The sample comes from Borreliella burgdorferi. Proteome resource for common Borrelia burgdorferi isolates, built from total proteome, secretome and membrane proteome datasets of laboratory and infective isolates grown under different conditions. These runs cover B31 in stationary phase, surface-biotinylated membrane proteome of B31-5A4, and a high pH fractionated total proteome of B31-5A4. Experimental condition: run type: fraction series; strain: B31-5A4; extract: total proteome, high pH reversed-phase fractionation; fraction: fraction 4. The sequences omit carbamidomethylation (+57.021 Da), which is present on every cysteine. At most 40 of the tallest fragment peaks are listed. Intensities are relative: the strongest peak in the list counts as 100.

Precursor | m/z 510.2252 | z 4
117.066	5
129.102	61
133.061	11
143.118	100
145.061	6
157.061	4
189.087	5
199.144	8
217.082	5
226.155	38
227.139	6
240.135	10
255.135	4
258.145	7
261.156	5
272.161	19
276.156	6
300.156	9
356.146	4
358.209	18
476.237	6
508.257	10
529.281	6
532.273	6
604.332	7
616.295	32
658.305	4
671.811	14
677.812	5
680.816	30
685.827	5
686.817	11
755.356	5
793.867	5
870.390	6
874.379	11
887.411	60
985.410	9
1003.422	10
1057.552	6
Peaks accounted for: -
Sequence: unassigned
Observed mass: 2036.872 Da